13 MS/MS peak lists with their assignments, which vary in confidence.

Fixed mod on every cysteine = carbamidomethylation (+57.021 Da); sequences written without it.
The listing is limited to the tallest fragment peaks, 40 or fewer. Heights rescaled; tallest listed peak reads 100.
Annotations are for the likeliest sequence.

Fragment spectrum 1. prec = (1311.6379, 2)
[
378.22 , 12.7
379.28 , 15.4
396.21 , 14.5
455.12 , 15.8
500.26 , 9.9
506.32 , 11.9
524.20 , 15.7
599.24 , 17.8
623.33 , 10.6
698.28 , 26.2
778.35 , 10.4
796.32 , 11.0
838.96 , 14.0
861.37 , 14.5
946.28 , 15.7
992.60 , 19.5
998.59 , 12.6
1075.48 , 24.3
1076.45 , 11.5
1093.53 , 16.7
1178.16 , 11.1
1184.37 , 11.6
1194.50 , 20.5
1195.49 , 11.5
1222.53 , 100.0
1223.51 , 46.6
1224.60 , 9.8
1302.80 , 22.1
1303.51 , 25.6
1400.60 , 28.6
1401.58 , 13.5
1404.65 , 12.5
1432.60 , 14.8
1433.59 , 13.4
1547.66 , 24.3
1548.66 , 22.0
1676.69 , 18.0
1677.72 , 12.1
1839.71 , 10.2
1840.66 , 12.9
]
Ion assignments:
* 378.22 = y3-H2O
* 396.21 = y3
* 500.26 = b4
* 506.32 = y4-H2O
* 524.20 = y4
* 599.24 = b5
* 623.33 = y5
* 698.28 = b6
* 838.96 = b14²⁺
* 861.37 = b7
* 946.28 = y7
* 992.60 = b8
* 1075.48 = y8 or b9-H2O
* 1093.53 = b9
* 1178.16 = b19²⁺
* 1194.50 = a10
* 1222.53 = b10
* 1223.51 = b10 M+1
* 1302.80 = precursor-H2O²⁺
* 1303.51 = y10
* 1400.60 = y11
* 1401.58 = y11 M+1
* 1404.65 = a12
* 1432.60 = b12
* 1433.59 = b12 M+1
* 1547.66 = b13
* 1548.66 = b13 M+1
* 1676.69 = b14
* 1677.72 = b14 M+1
* 1839.71 = b15
* 1840.66 = b15 M+1
Sequence: R[Label:13C(6)15N(4)]GFEVVYMTEPIDEYCVQQLK[Label:13C(6)15N(2)]
Probability: 99%
Not ruled out: none
Mods: a heavy SILAC label on R1 and a heavy SILAC label on K21; Theoretical neutral mass: 2621.2625 Da; Error: -0.5 ppm; Taxon: Homo sapiens

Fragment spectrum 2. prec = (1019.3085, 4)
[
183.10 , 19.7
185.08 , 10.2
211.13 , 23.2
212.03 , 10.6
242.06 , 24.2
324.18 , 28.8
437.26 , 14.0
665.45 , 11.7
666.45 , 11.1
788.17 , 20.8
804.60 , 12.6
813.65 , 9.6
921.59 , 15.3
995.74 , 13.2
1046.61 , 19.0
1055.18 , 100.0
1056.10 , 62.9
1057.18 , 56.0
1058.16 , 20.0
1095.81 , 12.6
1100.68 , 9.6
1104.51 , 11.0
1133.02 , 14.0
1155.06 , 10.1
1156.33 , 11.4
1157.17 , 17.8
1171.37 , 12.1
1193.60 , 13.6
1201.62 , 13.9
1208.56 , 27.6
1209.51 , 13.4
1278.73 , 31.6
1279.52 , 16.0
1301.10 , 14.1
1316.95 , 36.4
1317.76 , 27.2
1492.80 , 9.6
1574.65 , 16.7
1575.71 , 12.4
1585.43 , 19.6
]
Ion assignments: none
Sequence: no peptide assigned

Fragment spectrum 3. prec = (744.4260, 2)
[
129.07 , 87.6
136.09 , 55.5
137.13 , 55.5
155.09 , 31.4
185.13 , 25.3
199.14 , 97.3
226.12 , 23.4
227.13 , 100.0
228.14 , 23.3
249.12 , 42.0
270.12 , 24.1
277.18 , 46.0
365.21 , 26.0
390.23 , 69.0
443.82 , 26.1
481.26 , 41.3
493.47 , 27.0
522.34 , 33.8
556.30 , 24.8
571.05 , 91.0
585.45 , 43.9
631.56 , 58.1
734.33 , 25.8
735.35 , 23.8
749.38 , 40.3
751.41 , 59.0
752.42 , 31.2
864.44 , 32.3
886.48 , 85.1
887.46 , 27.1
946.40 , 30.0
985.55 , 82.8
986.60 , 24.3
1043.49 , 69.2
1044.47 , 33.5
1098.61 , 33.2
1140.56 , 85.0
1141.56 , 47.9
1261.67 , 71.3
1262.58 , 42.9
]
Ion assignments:
* 136.09 = immonium Y
* 137.13 = y1-H2O
* 155.09 = y1
* 199.14 = a2
* 227.13 = b2
* 270.12 = y2
* 390.23 = b3
* 443.82 = y7²⁺
* 493.47 = y8²⁺
* 631.56 = y10²⁺
* 749.38 = y6
* 886.48 = y7
* 887.46 = y7 M+1
* 985.55 = y8
* 986.60 = y8 M+1
* 1098.61 = y9
* 1261.67 = y10
* 1262.58 = y10 M+1
Sequence: IIYIVHDEVK[Label:13C(6)15N(2)]DK[Label:13C(6)15N(2)]
Probability: 99%
Not ruled out: none
Mods: a heavy SILAC label on K10 and a heavy SILAC label on K12; Theoretical neutral mass: 1486.8366 Da; Error: +0.6 ppm; Taxon: Homo sapiens

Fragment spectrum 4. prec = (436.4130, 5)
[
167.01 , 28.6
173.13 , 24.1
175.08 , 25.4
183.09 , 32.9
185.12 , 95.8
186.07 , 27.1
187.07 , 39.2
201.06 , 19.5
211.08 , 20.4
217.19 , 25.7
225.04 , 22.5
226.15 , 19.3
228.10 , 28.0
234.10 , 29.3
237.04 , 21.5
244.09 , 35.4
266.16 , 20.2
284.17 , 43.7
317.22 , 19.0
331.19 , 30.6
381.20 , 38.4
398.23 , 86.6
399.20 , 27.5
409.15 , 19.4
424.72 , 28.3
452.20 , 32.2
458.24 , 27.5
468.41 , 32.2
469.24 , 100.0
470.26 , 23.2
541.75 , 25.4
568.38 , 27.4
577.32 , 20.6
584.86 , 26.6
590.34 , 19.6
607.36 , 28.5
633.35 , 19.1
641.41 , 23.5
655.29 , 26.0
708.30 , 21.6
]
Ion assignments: none
Sequence: no peptide assigned

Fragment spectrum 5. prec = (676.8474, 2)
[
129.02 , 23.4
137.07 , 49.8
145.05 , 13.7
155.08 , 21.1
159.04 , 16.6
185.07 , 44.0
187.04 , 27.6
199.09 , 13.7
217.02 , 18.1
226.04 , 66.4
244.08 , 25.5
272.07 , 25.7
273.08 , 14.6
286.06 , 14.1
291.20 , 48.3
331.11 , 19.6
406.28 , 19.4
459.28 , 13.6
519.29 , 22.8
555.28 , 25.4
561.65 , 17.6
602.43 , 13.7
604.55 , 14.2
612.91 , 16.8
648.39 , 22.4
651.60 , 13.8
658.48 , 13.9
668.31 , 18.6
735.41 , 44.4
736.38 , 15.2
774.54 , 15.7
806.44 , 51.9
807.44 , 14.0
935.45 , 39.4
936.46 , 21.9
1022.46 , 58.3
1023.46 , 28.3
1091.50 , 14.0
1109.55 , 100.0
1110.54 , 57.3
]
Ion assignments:
* 137.07 = y1-H2O
* 145.05 = b2
* 155.08 = y1
* 226.04 = b3-H2O
* 244.08 = b3
* 291.20 = y2
* 331.11 = b4
* 406.28 = y3
* 459.28 = y8-H2O²⁺
* 519.29 = y4
* 555.28 = y10²⁺
* 648.39 = y5
* 735.41 = y6
* 736.38 = y6 M+1
* 806.44 = y7
* 807.44 = y7 M+1
* 935.45 = y8
* 936.46 = y8 M+1
* 1022.46 = y9
* 1023.46 = y9 M+1
* 1091.50 = y10-H2O
* 1109.55 = y10
* 1110.54 = y10 M+1
Sequence: GSVSSEASELDK[Label:13C(6)15N(2)]K[Label:13C(6)15N(2)]
Probability: 99%
Not ruled out: none
Mods: a heavy SILAC label on K12 and a heavy SILAC label on K13; Theoretical neutral mass: 1351.6802 Da; Error: +0.0 ppm; Taxon: Homo sapiens

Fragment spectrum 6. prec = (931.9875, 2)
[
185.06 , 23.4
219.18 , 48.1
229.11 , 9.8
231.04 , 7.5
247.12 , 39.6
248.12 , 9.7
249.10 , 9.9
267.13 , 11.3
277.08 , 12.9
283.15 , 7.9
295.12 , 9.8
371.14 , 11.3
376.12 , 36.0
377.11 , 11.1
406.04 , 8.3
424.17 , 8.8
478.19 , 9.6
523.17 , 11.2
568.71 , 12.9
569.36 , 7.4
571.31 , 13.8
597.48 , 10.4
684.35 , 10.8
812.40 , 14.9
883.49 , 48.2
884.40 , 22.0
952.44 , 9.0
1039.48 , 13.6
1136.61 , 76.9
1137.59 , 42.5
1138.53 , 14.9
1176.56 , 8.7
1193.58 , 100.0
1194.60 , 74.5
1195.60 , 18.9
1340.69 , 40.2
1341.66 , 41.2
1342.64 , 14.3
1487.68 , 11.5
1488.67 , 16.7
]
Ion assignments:
* 185.06 = y1
* 219.18 = a2
* 229.11 = b2-H2O
* 247.12 = b2
* 283.15 = y2-NH3
* 371.14 = y3
* 376.12 = b3
* 377.11 = b3 M+1
* 523.17 = b4
* 568.71 = y11²⁺
* 571.31 = y5
* 597.48 = y12²⁺
* 684.35 = y6
* 812.40 = y7
* 883.49 = y8
* 884.40 = y8 M+1
* 952.44 = a9
* 1039.48 = y10
* 1136.61 = y11
* 1137.59 = y11 M+1
* 1176.56 = y12-NH3
* 1193.58 = y12
* 1194.60 = y12 M+1
* 1340.69 = y13
* 1341.66 = y13 M+1
* 1487.68 = y14
Sequence: FVEFFGPGVAQLSIADR[Label:13C(6)15N(4)]
Probability: 99%
Not ruled out: none
Mods: a heavy SILAC label on R17; Theoretical neutral mass: 1861.9602 Da; Error: +0.1 ppm; Taxon: Homo sapiens

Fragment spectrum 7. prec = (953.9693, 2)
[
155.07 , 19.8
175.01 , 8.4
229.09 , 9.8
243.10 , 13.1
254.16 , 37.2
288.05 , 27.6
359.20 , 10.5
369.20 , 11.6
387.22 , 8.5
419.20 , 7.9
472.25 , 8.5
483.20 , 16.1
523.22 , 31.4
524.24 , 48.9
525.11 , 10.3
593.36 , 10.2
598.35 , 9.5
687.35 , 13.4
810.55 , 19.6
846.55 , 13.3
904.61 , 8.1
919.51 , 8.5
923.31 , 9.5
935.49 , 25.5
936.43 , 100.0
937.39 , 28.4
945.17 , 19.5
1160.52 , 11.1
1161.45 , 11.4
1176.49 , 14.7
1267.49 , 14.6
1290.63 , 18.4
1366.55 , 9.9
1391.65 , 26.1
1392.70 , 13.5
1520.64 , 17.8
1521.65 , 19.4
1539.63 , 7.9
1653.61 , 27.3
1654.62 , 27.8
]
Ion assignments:
* 155.07 = y1
* 254.16 = y2
* 288.05 = b3
* 359.20 = a4
* 369.20 = y3 or b4-H2O
* 387.22 = b4
* 472.25 = y8-H2O²⁺
* 687.35 = y12-H2O²⁺
* 810.55 = y14²⁺
* 846.55 = y7
* 904.61 = y16²⁺
* 945.17 = precursor-H2O²⁺
* 1176.49 = y10
* 1290.63 = y11
* 1391.65 = y12
* 1392.70 = y12 M+1
* 1520.64 = y13
* 1521.65 = b14-NH3
* 1653.61 = b15
* 1654.62 = b15 M+1
Sequence: VGMVETNSQDR[Label:13C(6)15N(4)]PVDDVK[Label:13C(6)15N(2)]
Probability: 99%
Not ruled out: none
Mods: a heavy SILAC label on R11 and a heavy SILAC label on K17; Theoretical neutral mass: 1905.9221 Da; Error: +1.0 ppm; Taxon: Homo sapiens

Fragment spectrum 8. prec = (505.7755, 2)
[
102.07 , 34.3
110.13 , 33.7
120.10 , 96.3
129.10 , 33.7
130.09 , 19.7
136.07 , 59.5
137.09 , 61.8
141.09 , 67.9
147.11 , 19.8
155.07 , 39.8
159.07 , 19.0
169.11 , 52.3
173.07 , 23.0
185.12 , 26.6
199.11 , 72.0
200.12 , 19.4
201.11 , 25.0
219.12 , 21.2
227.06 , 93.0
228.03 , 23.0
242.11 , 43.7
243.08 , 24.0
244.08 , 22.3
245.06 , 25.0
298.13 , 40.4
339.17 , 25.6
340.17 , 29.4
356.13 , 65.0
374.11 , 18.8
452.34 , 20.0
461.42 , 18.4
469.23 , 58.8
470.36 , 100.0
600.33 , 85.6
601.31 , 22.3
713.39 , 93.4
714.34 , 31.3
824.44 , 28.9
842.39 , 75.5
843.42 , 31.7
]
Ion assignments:
* 137.09 = y1-H2O
* 141.09 = a2
* 155.07 = y1
* 169.11 = b2
* 242.11 = y2
* 298.13 = b3
* 339.17 = y3-NH3
* 356.13 = y3
* 461.42 = y8-H2O²⁺
* 469.23 = y4
* 470.36 = y8²⁺
* 600.33 = y5
* 601.31 = y5 M+1
* 713.39 = y6
* 714.34 = y6 M+1
* 824.44 = y7-H2O
* 842.39 = y7
* 843.42 = y7 M+1
Sequence: APEIMLNSK[Label:13C(6)15N(2)]
Probability: 99%
Not ruled out: none
Mods: a heavy SILAC label on K9; Theoretical neutral mass: 1009.5358 Da; Error: +0.7 ppm

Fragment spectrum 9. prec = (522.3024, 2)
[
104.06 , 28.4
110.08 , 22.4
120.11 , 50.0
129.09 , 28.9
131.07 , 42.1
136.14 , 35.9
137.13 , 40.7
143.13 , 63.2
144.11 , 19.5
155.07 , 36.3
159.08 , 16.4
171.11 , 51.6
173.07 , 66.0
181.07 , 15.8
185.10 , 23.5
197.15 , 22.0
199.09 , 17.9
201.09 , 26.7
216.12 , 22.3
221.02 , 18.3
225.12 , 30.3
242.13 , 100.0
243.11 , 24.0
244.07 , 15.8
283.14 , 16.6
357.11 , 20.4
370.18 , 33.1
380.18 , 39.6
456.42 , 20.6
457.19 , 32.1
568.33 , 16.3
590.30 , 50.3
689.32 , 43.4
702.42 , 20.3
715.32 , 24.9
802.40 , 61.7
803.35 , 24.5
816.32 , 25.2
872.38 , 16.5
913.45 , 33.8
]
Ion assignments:
* 136.14 = immonium Y
* 137.13 = y1-H2O
* 155.07 = y1
* 225.12 = b2-NH3
* 242.13 = b2
* 283.14 = y2
* 370.18 = y3
* 590.30 = y5
* 689.32 = y6
* 802.40 = y7
* 803.35 = y7 M+1
* 872.38 = b8-NH3
Sequence: IQLVGYSQK[Label:13C(6)15N(2)]
Probability: 99%
Not ruled out: none
Mods: a heavy SILAC label on K9; Theoretical neutral mass: 1042.5902 Da; Error: +0.0 ppm; Taxon: Homo sapiens

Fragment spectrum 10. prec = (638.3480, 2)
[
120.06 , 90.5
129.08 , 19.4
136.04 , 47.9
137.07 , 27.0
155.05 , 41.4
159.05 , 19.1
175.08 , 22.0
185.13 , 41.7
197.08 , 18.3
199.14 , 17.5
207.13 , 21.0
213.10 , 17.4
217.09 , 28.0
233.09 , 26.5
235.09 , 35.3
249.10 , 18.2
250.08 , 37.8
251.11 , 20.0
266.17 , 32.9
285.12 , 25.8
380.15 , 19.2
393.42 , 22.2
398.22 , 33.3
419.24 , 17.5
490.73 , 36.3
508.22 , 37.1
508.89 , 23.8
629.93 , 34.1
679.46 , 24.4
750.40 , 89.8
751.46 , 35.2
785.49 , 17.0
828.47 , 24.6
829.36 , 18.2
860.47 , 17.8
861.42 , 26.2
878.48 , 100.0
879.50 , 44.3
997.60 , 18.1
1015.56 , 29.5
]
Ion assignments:
* 120.06 = immonium F
* 185.13 = y1
* 233.09 = a2
* 380.15 = b3-H2O
* 398.22 = b3
* 419.24 = y3
* 508.22 = b4-H2O or y8²⁺
* 679.46 = y5
* 750.40 = y6
* 751.46 = y6 M+1
* 860.47 = y7-H2O
* 861.42 = y7-NH3
* 878.48 = y7
* 879.50 = y7 M+1
* 997.60 = y8-H2O
* 1015.56 = y8
Sequence: LFHQAFISFR[Label:13C(6)15N(4)]
Probability: 99%
Not ruled out: none
Mods: a heavy SILAC label on R10; Theoretical neutral mass: 1274.6799 Da; Error: +1.2 ppm; Taxon: Homo sapiens

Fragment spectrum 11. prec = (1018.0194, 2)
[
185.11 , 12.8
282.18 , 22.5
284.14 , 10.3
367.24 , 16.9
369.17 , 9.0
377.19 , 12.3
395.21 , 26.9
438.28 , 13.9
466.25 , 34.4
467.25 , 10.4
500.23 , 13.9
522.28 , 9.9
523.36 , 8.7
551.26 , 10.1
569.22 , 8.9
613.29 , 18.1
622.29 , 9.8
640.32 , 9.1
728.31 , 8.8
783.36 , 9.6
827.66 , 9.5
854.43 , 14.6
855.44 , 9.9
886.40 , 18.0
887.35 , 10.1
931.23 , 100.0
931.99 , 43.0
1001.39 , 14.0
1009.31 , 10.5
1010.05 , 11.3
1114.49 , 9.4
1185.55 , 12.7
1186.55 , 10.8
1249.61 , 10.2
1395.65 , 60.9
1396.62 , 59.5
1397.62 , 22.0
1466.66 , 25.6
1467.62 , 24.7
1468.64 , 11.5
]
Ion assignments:
* 284.14 = y2
* 369.17 = b4
* 395.21 = y3-H2O
* 438.28 = b5-H2O
* 500.23 = y4
* 551.26 = b6-H2O
* 569.22 = b6
* 613.29 = y5
* 622.29 = b7-H2O
* 640.32 = b7
* 728.31 = y6
* 886.40 = y8
* 887.35 = y8 M+1
* 931.23 = y18²⁺
* 1001.39 = y9
* 1009.31 = precursor-H2O²⁺
* 1114.49 = y10
* 1185.55 = y11
* 1186.55 = y11 M+1
* 1395.65 = y13
* 1396.62 = y13 M+1
* 1466.66 = y14
* 1467.62 = y14 M+1
Sequence: SSPPSIAPLALDSADLSEEK[Label:13C(6)15N(2)]
Probability: 99%
Not ruled out: none
Mods: a heavy SILAC label on K20; Theoretical neutral mass: 2034.0248 Da; Error: -0.3 ppm; Taxon: Homo sapiens

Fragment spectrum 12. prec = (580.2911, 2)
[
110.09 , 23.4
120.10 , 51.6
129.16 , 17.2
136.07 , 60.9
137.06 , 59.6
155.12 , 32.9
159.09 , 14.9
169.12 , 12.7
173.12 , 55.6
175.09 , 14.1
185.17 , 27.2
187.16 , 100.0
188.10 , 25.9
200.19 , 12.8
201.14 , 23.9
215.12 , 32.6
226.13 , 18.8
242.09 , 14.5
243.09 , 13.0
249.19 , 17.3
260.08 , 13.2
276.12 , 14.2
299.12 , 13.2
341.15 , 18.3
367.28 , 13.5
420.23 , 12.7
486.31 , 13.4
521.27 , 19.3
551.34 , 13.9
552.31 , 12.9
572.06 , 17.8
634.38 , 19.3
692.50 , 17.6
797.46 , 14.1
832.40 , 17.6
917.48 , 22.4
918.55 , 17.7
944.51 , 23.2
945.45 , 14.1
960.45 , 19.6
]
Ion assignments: none
Sequence: unassigned

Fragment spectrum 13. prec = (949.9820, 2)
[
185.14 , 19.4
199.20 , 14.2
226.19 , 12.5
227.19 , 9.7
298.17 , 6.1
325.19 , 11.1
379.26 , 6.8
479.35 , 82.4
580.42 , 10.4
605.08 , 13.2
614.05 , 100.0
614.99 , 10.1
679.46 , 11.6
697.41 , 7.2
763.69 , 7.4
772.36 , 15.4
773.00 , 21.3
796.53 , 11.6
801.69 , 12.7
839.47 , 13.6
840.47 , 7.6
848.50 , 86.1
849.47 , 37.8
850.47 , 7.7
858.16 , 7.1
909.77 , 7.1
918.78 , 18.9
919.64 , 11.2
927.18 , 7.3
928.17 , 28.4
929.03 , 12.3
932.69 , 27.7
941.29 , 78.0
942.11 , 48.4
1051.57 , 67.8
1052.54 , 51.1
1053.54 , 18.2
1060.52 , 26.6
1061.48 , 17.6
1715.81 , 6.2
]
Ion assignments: none
Sequence: unassigned

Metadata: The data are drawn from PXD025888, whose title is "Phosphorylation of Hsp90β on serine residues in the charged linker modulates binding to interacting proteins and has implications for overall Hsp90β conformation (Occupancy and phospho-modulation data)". Organism of origin: Homo sapiens. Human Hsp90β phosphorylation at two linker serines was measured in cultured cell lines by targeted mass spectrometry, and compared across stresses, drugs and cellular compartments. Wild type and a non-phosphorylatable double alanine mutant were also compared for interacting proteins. MS instrument: Orbitrap Fusion. Fragments were measured at unit resolution, so match them within 0.5 m/z.